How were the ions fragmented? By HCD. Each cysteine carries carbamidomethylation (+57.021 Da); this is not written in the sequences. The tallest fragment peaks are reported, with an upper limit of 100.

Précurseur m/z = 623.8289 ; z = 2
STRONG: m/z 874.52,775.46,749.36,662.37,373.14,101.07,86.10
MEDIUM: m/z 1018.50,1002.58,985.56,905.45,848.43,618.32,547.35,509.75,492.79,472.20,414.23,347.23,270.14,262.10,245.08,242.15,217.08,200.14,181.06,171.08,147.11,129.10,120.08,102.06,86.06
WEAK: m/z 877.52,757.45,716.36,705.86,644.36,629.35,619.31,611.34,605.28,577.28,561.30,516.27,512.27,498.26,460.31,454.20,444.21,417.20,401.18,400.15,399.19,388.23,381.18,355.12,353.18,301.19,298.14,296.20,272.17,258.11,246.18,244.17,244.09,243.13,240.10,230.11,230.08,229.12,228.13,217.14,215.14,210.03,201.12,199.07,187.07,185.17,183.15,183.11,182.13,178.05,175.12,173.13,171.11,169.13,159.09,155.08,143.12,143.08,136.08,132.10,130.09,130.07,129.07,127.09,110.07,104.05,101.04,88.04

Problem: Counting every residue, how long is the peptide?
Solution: 11 amino acid residues.

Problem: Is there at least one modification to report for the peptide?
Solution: None.

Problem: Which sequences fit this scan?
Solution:
  DEQVIDSLTVK	near certain

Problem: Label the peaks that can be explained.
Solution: 86.10 imm L/I | 88.04 a1 | 101.07 imm Q | 102.06 imm E | 129.10 y1-H2O | 130.09 y1-NH3 | 147.11 y1 | 173.13 internal-SL-CO | 183.11 internal-SL-H2O | 200.14 internal-QV-CO | 201.12 internal-SL | 215.14 internal-LT | 217.08 a2 | 228.13 internal-QV | 229.12 internal-ID | 230.11 internal-EQ-CO | 240.10 internal-EQ-H2O | 245.08 b2 | 246.18 y2 | 258.11 internal-EQ | 347.23 y3 | 355.12 b3-H2O | 373.14 b3 | 388.23 y7^2 | 417.20 internal-DSLT | 444.21 a4 | 454.20 b4-H2O | 460.31 y4 | 472.20 b4 | 492.79 y9-H2O^2 | 547.35 y5 | 644.36 y6-H2O | 662.37 y6 | 757.45 y7-H2O | 775.46 y7 | 874.52 y8 | 985.56 y9-NH3 | 1002.58 y9

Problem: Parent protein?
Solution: Dolichyl-diphosphooligosaccharide--protein glycosyltransferase subunit 1 (RPN1, P04843), residues 361 to 371.

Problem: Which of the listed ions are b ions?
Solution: b2, b3 and b4.

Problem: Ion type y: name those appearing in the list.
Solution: y1, y2, y3, y4, y5, y6, y7, y8 and y9.